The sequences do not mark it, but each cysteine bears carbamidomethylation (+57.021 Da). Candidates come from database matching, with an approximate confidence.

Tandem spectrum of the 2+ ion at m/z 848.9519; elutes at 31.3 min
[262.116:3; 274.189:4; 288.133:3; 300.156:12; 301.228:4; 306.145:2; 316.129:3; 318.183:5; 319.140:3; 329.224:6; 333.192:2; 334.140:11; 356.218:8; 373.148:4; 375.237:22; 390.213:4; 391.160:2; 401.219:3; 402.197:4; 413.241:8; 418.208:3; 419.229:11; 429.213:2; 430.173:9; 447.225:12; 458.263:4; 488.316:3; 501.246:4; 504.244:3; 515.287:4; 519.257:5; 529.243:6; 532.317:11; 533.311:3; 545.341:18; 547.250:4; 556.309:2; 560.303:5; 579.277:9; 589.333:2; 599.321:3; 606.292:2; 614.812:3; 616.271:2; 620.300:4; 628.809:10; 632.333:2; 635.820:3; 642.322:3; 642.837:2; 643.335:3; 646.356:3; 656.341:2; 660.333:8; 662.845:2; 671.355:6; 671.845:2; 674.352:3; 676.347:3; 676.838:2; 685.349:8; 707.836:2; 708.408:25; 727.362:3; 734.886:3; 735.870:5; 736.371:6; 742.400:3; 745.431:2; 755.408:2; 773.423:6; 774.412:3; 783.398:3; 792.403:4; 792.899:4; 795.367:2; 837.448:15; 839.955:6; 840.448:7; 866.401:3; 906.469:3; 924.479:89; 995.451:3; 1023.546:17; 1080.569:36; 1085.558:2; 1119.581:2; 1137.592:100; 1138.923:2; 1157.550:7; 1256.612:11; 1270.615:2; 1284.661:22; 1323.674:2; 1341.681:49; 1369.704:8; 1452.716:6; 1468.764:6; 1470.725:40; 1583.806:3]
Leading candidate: ILEGFGGVSEYGITVR
Reliability: 0.99
Modified residues: none
Calculated mass: 1695.8832 Da
Precursor error: +3.6 ppm
Explained intensity: 73%
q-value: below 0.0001
Protein match: FAD-binding FR-type domain-containing protein (MXAN_5336, Q1D1I7)
Protein's organism: Myxococcus xanthus
Order taken from the database: V15-R16
Assigned peaks: 262.116 (internal GFG) | 274.189 (y2) | 300.156 (internal LEG) | 316.129 (internal EGF-H2O) | 319.140 (internal GFGG) | 334.140 (internal EGF) | 356.218 (b3) | 375.237 (y3) | 391.160 (internal EGFG) | 413.241 (b4) | 447.225 (internal LEGF) | 488.316 (y4) | 532.317 (a5) | 545.341 (y5) | 560.303 (b5) | 599.321 (b6-H2O) | 642.837 (y12++) | 643.335 (y12++ isotope) | 646.356 (a7) | 656.341 (b7-H2O) | 674.352 (b7) | 708.408 (y6) | 727.362 (y14-NH3++) | 735.870 (y14++) | 736.371 (y14++ isotope) | 755.408 (b8-H2O) | 773.423 (b8) | 783.398 (y15-H2O++) | 792.403 (y15++) | 792.899 (y15++ isotope) | 837.448 (y7) | 839.955 (precursor-H2O++) | 840.448 (precursor-NH3++) | 906.469 (y8-H2O) | 924.479 (y8) | 1023.546 (y9) | 1080.569 (y10) | 1119.581 (y11-H2O) | 1137.592 (y11) | 1284.661 (y12) | 1323.674 (y13-H2O) | 1341.681 (y13) | 1452.716 (y14-H2O) | 1470.725 (y14) | 1583.806 (y15)

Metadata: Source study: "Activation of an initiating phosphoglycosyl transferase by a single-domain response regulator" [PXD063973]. The material is from Myxococcus xanthus DK 1622. Recorded for this sample: strain: DK1622 background; material: cells. Protein cleavage by trypsin. Instrument used: Orbitrap Exploris 480. Fragmentation used: HCD.